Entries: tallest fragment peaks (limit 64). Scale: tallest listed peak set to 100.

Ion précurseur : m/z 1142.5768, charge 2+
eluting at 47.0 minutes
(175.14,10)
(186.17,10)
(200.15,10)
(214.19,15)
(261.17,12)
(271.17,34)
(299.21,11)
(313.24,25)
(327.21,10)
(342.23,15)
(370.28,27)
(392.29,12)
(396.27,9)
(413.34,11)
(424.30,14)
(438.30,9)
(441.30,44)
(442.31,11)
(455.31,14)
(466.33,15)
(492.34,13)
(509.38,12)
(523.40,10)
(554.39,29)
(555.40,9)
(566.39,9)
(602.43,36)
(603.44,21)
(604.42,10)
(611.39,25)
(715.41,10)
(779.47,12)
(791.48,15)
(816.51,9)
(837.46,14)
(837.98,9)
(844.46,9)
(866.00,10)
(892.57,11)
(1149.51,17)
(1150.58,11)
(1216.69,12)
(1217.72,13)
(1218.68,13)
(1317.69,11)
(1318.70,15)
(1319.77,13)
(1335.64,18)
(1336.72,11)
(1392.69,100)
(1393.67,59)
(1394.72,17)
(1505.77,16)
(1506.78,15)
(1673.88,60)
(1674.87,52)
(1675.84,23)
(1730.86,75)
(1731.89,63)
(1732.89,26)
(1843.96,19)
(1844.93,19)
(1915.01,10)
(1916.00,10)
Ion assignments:
175.14  y1 +R
492.34  y4 +AMD
791.48  y7 +GLE
1149.51  y10 +TQE
1335.64  y11 +W
1392.69  y12 +G
1505.77  y13 +I
1673.88  y15 +PA
837.46  y15++
1730.86  y16 +G
866.00  y16++
1843.96  y17 +L
1915.01  y18 +A
271.17  b3 +AAQ
370.28  b4 +V
441.30  b5 +A
554.39  b6 +L
611.39  b7 +G
779.47  b9 +PA
892.57  b10 +I
1317.69  y11-H2O
1318.70  y11-NH3
424.30  b5-NH3
342.23  a4
413.34  a5
442.31  b5 isotope
555.40  b6 isotope
1150.58  y10 isotope
1319.77  y11-NH3 isotope
1336.72  y11 isotope
1393.67  y12 isotope
1506.78  y13 isotope
1674.87  y15 isotope
1731.89  y16 isotope
1844.93  y17 isotope
1916.00  y18 isotope
Shortlist:
- AAQVALGPAIGWTQEGLEAMDR (high, 99%)
Elemental formula: C99H158N28O32S
Theoretical neutral mass: 2283.1318 Da
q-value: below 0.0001
Protein: Aldo/keto reductase (Nmar_0514, A9A1Z7)
Species: Nitrosopumilus maritimus

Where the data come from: The sample was prepared from Nitrosopumilus maritimus SCM1. Sample conditions: strain: SCM1; material: whole cells; medium: trace metal clean medium with 1 mM ammonia. The digestion used trypsin. Spectra from Orbitrap Fusion. MS2 resolution: low (0.5 m/z tolerance).